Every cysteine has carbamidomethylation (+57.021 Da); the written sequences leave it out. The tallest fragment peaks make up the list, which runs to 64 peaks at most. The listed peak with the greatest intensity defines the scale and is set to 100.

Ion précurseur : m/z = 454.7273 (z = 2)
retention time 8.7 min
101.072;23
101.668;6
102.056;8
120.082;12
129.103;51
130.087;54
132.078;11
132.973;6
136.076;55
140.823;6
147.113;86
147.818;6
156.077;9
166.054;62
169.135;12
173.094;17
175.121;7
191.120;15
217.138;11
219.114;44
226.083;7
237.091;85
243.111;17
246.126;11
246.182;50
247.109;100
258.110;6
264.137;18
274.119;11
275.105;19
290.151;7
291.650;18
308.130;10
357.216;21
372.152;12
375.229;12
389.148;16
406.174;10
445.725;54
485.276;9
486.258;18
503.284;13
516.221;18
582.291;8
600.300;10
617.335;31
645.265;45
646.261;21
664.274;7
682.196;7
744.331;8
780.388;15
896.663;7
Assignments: 147.113 [y1 +K]; 246.182 [y2 +V]; 375.229 [y3 +E]; 503.284 [y4 +Q]; 780.388 [y6 +YN]; 406.174 [b3 +QYN]; 129.103 [y1-18]; 130.087 [y1-17]; 357.216 [y3-18]; 485.276 [y4-18]; 486.258 [y4-17]; 600.300 [y5-17]; 274.119 [b2-18]; 275.105 [b2-17]; 389.148 [b3-17]; 516.221 [b4-18]; 645.265 [b5-18]; 744.331 [b6-18]; 101.072 [a1]; 264.137 [a2]; 445.725 [precursor-18^2]; 243.111 [internal NQ]; 258.110 [internal QE]; 372.152 [internal NQE]; 102.056 [imm. E]; 136.076 [imm. Y]
Best match: QYNQEVK
Conf.: 99%
Mods: none
Molecular formula: C39H61N11O14
Theoretical neutral mass: 907.4399 Da
Backbone bonds with an ion: 5 of 6
Species: Marchantia polymorpha
Termini: one end was not made by the enzyme
Order not fixed by the main ion series: Y2-N3

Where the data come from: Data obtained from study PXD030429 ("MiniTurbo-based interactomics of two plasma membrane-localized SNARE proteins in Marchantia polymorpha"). The biological source of the sample is Marchantia polymorpha. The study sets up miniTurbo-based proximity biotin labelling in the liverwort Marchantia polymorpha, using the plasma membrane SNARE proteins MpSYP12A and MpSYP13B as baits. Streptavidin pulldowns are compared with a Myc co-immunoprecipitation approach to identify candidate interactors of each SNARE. Digested with trypsin. Fragmentation: HCD; instrument: Q Exactive.